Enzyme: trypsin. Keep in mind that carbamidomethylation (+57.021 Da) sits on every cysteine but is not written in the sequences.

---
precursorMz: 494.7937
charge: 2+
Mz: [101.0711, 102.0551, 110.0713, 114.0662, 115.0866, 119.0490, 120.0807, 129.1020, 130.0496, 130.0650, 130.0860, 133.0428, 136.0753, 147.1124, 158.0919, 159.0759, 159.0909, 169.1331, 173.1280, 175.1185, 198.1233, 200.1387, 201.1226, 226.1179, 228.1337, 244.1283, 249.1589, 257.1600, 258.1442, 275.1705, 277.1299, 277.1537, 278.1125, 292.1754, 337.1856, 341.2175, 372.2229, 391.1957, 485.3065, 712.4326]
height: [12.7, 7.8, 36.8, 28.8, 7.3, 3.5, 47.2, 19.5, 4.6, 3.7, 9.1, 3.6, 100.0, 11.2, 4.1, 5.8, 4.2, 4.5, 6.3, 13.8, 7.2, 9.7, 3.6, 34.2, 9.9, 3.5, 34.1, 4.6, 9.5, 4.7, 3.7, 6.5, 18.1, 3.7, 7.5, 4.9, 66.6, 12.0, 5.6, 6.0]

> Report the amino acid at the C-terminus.
Lysine, written K.

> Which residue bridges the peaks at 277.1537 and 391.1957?
gap=114.0420; residue=asparagine (N); residue mass=114.0429

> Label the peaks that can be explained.
101.07 immonium Q, 129.10 y1-H2O, 130.09 y1-NH3, 136.08 immonium Y, 147.11 y1, 198.12 int PQ-CO, 200.14 int NL-CO, 226.12 int PQ, 228.13 int NL, 249.16 a2, 257.16 y2-H2O, 258.14 y2-NH3, 275.17 y2, 277.15 b2, 278.11 int YN, 341.22 int NLL, 372.22 y3, 391.20 b3, 485.31 y4, 712.43 y6

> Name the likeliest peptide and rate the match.
IYNLLPQK, probability 0.99

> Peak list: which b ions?
b2 and b3.